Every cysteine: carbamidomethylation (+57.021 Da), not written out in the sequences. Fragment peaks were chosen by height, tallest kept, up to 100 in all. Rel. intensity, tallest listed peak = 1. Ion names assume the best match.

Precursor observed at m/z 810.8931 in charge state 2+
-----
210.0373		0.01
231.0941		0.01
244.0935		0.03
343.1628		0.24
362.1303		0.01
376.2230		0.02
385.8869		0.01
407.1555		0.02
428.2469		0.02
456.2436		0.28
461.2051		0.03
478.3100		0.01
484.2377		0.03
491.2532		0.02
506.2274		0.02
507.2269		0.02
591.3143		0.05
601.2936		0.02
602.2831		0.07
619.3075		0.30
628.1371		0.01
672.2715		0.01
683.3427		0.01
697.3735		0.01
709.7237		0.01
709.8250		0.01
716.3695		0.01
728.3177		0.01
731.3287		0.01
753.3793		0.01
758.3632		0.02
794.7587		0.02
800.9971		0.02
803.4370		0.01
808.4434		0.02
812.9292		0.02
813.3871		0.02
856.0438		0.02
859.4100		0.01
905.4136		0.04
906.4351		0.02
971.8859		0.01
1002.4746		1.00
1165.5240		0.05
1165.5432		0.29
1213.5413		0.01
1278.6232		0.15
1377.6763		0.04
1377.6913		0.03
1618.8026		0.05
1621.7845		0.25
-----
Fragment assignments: 244.0935 is b2 | 343.1628 is b3 | 376.2230 is internal VIY | 456.2436 is b4 | 591.3143 is a5 | 601.2936 is b5-H2O | 602.2831 is b5-NH3 | 619.3075 is b5 | 716.3695 is b6 | 753.3793 is y12^2 | 813.3871 is b7-H2O | 905.4136 is y7 | 1002.4746 is y8 | 1165.5432 is y9 | 1278.6232 is y10 | 1377.6913 is y11
Hits:
- DQVIYPDGKEDQK[hydroxyisobutyryl] [favoured, 65%]
- DQVIYPDGK[hydroxyisobutyryl]EDQK [outside chance, 25%]
Protein's organism: Mus musculus

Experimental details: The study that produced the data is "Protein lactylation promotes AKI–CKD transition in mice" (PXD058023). This one is from Mus musculus. The sample: material: kidney. Proteins were cut into peptides with trypsin. MS used: timsTOF Pro. Peaks come from MaxQuant's processed lists, in which most multiply charged fragments are given as 1+.